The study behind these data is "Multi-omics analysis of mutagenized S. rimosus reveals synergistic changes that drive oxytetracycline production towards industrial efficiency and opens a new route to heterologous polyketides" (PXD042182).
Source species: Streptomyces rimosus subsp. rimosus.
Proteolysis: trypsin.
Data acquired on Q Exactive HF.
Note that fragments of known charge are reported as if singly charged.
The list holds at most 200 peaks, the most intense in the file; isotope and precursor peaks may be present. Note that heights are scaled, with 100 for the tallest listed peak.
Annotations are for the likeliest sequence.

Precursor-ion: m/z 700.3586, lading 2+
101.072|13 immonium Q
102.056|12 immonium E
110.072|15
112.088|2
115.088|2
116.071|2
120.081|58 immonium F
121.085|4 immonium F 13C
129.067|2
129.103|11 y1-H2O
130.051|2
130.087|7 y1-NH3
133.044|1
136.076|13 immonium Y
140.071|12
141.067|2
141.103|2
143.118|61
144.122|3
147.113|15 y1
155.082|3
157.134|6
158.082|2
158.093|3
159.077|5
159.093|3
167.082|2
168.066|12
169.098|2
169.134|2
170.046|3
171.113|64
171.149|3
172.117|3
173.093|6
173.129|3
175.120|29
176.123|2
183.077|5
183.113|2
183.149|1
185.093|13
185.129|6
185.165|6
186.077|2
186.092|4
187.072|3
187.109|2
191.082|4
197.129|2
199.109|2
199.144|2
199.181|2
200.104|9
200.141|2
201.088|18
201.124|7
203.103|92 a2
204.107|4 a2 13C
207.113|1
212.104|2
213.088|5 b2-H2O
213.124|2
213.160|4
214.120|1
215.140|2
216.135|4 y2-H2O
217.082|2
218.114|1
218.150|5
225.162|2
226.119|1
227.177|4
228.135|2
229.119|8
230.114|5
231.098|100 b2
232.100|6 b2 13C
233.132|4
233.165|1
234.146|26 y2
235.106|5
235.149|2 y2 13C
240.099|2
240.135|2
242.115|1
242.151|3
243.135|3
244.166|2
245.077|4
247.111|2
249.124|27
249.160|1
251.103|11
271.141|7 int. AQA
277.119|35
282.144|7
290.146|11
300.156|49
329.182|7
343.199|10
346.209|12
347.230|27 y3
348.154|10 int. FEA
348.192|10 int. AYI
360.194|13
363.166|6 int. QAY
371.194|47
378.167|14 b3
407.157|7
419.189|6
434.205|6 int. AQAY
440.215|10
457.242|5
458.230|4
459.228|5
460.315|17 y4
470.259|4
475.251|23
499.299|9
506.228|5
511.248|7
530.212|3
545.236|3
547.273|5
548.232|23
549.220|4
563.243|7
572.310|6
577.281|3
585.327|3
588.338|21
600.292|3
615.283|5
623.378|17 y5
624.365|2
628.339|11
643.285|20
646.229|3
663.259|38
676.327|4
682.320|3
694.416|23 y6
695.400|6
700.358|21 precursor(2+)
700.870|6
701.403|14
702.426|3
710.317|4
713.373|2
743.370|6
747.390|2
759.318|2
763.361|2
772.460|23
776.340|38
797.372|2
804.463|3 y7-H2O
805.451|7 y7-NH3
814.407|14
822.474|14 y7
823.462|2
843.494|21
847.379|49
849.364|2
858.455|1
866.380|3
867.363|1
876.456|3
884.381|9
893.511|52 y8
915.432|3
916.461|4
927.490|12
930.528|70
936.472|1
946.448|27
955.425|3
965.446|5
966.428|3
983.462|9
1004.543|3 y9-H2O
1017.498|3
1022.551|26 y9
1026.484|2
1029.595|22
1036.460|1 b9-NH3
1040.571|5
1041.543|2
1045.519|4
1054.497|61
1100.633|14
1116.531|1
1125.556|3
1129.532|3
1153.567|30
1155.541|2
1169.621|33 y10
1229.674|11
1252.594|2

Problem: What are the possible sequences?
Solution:
- TEFEAQAYILSK (99%)

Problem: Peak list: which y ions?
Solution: y1, y2, y3, y4, y5, y6, y7, y8, y9 and y10.